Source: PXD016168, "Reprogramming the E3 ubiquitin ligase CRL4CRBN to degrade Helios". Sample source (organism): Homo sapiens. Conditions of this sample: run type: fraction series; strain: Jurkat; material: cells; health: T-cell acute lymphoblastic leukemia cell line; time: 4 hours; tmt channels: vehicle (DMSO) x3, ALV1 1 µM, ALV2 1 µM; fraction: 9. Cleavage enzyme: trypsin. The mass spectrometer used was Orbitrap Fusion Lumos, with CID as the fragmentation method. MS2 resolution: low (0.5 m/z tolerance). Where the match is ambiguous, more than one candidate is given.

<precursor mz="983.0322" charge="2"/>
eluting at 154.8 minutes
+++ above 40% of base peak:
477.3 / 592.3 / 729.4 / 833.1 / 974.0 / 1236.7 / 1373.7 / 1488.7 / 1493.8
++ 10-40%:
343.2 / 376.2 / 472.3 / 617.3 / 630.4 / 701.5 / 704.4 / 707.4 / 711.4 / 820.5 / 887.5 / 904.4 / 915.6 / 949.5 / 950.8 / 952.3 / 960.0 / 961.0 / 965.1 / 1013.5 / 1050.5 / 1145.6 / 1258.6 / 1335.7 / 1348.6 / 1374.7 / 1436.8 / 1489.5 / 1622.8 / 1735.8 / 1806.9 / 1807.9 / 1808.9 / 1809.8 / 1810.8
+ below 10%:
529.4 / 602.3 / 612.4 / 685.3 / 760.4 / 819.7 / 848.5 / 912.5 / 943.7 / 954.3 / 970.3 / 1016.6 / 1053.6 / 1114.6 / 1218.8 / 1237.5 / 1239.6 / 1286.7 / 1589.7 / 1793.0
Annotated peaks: 376.2 -> y1; 477.3 -> y2; 592.3 -> y3; 707.4 -> y4; 820.5 -> y5; 949.5 -> y6; 1050.5 -> y7; 1236.7 -> y8; 1335.7 -> y9; 1436.8 -> y10; 1493.8 -> y11; 1622.8 -> y12; 343.2 -> b1; 472.3 -> b2; 529.4 -> b3; 630.4 -> b4; 729.4 -> b5; 915.6 -> b6; 1016.6 -> b7; 1145.6 -> b8; 1258.6 -> b9; 1373.7 -> b10; 1488.7 -> b11; 1589.7 -> b12; 612.4 -> b4-H2O; 711.4 -> b5-H2O; 602.3 -> a4; 701.5 -> a5; 887.5 -> a6; 974.0 -> precursor-H2O 2+; 1237.5 -> y8 isotope; 1374.7 -> b10 isotope
Peptide: (+229.16)-LEGTVWTEIDDTK(+229.16)
ID confidence: confident, 99%
Alternatives: nothing close
PTMs: a TMT 6/10/11-plex tag on the N-terminus and a TMT 6/10/11-plex tag on K13 | Theoretical neutral mass: 1964.0508 Da | Explained intensity: 66% | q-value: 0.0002 | Protein match: Disheveled-associated activator of morphogenesis 1 (DAAM1, Q9Y4D1) | Measured neutral mass: 1964.050 Da | Residues whose order the peaks leave open: none